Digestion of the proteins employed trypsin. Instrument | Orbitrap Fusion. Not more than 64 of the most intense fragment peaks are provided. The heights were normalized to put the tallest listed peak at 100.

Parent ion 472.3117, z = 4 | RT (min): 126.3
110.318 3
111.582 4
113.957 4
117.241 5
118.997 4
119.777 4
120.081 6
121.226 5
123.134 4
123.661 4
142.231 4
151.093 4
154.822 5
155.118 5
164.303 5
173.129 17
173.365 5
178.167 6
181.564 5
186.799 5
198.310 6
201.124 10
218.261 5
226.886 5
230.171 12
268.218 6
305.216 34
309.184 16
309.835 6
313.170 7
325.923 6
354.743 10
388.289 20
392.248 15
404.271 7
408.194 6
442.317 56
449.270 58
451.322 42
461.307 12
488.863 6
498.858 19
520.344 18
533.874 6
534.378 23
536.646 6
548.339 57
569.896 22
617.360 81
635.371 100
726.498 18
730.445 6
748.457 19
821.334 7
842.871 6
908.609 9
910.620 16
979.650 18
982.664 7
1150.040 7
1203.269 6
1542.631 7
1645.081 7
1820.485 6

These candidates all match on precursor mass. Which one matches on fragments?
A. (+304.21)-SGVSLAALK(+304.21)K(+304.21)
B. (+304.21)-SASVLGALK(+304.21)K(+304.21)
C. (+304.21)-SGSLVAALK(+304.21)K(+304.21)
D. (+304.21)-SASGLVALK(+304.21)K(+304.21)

(A)
Matched b and y ions stand at 10 for A, 5 for B, 8 for C and 5 for D.

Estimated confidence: 99%
Assigned peaks: 451.322 is y1; 442.317 is y2^2; 498.858 is y3^2; 534.378 is y4^2; 569.896 is y5^2; 392.248 is b1; 449.270 is b2; 548.339 is b3; 635.371 is b4; 748.457 is b5; 617.360 is b4-H2O; 730.445 is b5-H2O; 520.344 is a3; 173.129 is int(SL-CO); 201.124 is int(SL); 305.216 is cleaved tag